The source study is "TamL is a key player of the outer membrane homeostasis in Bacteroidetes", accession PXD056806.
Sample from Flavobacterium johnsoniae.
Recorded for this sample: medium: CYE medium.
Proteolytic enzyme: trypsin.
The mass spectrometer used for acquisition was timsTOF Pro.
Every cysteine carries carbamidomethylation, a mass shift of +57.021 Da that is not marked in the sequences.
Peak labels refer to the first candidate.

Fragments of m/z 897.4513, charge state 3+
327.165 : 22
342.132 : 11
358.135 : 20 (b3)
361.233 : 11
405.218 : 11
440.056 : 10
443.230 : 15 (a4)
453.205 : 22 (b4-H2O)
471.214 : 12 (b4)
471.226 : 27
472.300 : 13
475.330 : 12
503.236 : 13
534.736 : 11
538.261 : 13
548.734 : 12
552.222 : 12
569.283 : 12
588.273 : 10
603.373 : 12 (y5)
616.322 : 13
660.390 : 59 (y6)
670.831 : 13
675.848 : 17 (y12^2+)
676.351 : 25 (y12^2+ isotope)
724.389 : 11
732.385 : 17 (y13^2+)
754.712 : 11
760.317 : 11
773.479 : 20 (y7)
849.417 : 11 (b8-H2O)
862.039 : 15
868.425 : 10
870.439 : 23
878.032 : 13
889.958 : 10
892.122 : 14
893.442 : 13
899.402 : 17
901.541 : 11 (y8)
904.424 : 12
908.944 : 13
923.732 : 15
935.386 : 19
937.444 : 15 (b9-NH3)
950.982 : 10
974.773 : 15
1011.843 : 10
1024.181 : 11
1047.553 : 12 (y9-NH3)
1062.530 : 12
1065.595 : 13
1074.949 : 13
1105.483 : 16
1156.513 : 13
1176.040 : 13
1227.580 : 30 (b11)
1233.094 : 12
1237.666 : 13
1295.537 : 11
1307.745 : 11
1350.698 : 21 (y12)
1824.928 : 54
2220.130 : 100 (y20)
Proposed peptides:
1. ENNLPEGISCLINGDYQIGELLTK - very likely, 90%
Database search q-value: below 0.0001
Observed mass: 2689.332 Da